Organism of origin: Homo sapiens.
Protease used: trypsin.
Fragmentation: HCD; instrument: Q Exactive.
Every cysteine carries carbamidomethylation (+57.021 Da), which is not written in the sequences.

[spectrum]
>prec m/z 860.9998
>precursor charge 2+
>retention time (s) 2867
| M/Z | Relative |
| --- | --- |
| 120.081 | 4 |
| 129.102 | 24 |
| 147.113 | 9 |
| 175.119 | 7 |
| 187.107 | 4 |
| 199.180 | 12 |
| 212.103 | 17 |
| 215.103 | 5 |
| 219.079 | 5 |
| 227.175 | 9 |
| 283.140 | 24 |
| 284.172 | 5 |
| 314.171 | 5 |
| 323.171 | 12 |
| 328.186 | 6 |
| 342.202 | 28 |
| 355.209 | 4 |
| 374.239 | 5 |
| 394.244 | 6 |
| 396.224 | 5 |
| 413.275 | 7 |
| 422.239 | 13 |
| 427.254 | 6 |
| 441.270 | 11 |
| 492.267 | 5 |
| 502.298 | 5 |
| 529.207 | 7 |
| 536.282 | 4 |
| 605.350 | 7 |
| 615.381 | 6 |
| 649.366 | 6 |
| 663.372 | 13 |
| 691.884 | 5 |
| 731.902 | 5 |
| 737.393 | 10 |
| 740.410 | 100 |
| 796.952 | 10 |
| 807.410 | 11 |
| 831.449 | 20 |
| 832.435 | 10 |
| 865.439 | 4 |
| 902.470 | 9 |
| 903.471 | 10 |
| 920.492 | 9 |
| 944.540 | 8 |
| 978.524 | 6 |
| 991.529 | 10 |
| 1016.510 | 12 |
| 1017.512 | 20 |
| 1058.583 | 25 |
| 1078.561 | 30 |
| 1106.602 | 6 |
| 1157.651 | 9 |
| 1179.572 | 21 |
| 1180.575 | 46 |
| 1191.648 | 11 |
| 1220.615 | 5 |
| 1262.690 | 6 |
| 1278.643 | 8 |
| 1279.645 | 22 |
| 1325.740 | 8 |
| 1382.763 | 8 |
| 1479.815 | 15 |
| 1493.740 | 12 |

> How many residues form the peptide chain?
A total of 16 residues.

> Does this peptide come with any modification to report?
No modification to report.

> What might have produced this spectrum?
* KLPGPAVNLSEIQNIK - confident

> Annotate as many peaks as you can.
129.102  y1-H2O
147.113  y1
323.171  int PGPA
374.239  y3
422.239  int PGPAV
502.298  y4
536.282  int PGPAVN
615.381  y5
663.372  y12++
691.884  y13++
731.902  y14-NH3++
740.410  y14++
796.952  y15++
831.449  y7
944.540  y8
1058.583  y9
1157.651  y10
1325.740  y12
1382.763  y13
1479.815  y14

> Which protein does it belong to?
Small muscular protein (SMPX, Q9UHP9), residues 62 to 77.

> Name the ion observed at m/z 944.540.
m/z 944.540 is labelled y8, which refers to the last 8 residues (LSEIQNIK), charge 1+.